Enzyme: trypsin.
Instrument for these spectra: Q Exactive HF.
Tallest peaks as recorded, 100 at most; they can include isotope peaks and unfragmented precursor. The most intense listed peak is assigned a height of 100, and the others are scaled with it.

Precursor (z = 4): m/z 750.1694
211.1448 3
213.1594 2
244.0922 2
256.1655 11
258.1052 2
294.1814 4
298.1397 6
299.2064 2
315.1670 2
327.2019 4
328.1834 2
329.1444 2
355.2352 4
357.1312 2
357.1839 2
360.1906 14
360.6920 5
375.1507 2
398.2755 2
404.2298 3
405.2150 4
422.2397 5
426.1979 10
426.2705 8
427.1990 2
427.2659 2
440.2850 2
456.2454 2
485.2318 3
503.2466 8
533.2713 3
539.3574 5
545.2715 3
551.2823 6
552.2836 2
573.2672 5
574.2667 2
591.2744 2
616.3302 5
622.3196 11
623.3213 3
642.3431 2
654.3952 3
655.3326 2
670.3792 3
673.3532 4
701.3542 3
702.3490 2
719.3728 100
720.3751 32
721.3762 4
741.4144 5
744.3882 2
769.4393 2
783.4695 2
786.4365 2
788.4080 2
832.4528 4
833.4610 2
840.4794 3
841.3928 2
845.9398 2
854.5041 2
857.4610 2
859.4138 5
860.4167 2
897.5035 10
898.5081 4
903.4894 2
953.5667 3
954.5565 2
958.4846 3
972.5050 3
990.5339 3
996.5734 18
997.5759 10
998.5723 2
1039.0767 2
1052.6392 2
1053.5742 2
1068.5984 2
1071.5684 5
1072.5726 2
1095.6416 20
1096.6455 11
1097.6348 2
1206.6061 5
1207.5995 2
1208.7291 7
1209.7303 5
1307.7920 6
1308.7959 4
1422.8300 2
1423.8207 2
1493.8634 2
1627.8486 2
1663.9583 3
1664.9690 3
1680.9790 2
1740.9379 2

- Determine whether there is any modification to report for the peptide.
  Negative.

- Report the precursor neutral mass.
  2996.648 Da, i.e. (m/z − 1.00728) × 4.

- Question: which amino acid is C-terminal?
  Lysine, i.e. K.

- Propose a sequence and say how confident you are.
    GVVVAIDKDVVLVDAGLKSESAIPAEQFK, probability 0.99

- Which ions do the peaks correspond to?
  y6 719.3728
y6 iso1 720.3751
b11 1095.6416
b10 996.5734
y6(2+) 360.1906
b11 iso1 1096.6455
y5 622.3196
b3 256.1655
internal PAEQ 426.1979
b9 897.5035
b10 iso1 997.5759
b5 426.2705
b12 1208.7291
y4 551.2823
b13 1307.7920
internal PAE 298.1397
internal PAEQF 573.2672
b6 539.3574
b12 iso1 1209.7303
y3 422.2397
y11 1206.6061
y6(2+) iso1 360.6920
y2 294.1814
b4 355.2352
y7 832.4528
y6 iso2 721.3762
b9 iso1 898.5081
b13 iso1 1308.7959
y3-NH3 405.2150
b17 1663.9583
y3-H2O 404.2298
y6-H2O 701.3542
y9-H2O 972.5050
b17 iso1 1664.9690
b13(2+) 654.3952
y5 iso1 623.3213
y9 990.5339
y4-H2O 533.2713
internal IP 211.1448
y11 iso1 1207.5995
internal PAEQ iso1 427.1990
y6-NH3 702.3490
b14 1422.8300
y14-NH3(2+) 744.3882
internal DAG 244.0922
b10 iso2 998.5723
a5 398.2755
b21-H2O(2+) 1039.0767
y16(2+) 845.9398
y15(2+) 788.4080
internal AEQ 329.1444
internal PAEQF iso1 574.2667
y8 903.4894
internal VL 213.1594
b15 1493.8634
internal SESA 375.1507
y4 iso1 552.2836
y7 iso1 833.4610
internal GLK 299.2064